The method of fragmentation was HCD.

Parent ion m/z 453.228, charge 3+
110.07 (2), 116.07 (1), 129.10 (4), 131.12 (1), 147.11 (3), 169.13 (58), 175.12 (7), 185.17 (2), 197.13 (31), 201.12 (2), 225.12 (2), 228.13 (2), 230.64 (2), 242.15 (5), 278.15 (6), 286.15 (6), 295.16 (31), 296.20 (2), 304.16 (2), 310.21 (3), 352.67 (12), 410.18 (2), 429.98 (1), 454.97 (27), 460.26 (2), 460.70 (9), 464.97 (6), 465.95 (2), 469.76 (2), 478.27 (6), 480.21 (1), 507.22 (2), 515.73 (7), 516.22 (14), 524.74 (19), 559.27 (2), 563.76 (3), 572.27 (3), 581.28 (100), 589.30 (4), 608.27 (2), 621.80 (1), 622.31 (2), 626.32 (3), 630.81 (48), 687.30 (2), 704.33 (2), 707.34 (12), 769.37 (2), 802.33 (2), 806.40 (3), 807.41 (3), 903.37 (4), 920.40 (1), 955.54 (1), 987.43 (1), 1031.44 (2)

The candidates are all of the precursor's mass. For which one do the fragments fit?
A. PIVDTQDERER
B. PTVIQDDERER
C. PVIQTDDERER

Option C. Matching the b and y ions to the spectrum gives 12 for A, 11 for B and 17 for C.

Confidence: 99%
Peak identities:
* 169.13 = a2
* 175.12 = y1
* 197.13 = b2
* 230.64 = y3(2+)
* 242.15 = IQ internal
* 286.15 = y2-H2O
* 295.16 = y4(2+)
* 304.16 = y2
* 310.21 = b3
* 352.67 = y5(2+)
* 410.18 = y6(2+)
* 460.26 = y3
* 460.70 = y7(2+)
* 515.73 = y8-H2O(2+)
* 516.22 = y8-NH3(2+)
* 524.74 = y8(2+)
* 572.27 = y4-NH3
* 581.28 = y9(2+)
* 589.30 = y4
* 621.80 = y10-H2O(2+)
* 630.81 = y10(2+)
* 687.30 = y5-NH3
* 704.33 = y5
* 769.37 = b7
* 802.33 = y6-NH3
* 903.37 = y7-NH3
* 920.40 = y7
* 1031.44 = y8-NH3